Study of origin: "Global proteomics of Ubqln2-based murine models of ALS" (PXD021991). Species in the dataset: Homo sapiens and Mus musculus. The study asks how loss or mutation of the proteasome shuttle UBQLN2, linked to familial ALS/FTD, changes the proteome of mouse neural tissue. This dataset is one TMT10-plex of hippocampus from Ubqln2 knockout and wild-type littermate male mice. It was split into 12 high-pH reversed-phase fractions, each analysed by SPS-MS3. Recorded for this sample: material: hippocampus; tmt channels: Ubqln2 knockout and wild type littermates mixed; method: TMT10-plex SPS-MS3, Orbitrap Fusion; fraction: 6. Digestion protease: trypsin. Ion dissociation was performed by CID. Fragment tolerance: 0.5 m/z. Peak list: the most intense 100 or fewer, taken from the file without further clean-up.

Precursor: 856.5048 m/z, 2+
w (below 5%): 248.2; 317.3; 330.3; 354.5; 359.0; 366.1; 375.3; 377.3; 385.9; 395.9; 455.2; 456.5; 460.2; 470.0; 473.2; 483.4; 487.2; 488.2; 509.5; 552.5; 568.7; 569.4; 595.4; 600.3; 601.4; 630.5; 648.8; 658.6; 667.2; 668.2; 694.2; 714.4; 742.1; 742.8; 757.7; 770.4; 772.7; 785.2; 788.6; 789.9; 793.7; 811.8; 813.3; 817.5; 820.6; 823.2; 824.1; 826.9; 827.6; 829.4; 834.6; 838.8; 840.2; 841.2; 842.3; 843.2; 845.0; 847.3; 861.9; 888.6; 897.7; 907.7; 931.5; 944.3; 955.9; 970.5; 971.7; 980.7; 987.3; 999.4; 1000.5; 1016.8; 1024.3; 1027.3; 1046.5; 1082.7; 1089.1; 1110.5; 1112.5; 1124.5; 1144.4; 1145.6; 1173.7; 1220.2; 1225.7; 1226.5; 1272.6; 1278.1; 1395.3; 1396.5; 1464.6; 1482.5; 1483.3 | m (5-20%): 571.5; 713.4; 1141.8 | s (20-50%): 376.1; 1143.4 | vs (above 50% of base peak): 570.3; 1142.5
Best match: [+229.1629]-SGIIIGAEGDPPK[+229.1629]
Probability: 0.99
Molecular formula: C71[13C]8H132N16[15N]2O23
Monoisotopic mass: 1710.9922 Da
Precursor error: +1.7 ppm
Matched intensity: 75%
Cleavages seen: 7 of 12
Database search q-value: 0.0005
Neutral mass: 1710.995 Da
Order not fixed by the main ion series: S1-I3, G6-E8, G9-D10
Ions assigned:
- 376.1: y1
- 377.3: y1 13C
- 473.2: y2
- 487.2: b3
- 488.2: b3 13C
- 570.3: y3
- 600.3: b4
- 601.4: b4 13C
- 713.4: b5
- 714.4: b5 13C
- 970.5: b8
- 999.4: y8
- 1000.5: y8 13C
- 1112.5: y9
- 1142.5: b10
- 1143.4: b10 13C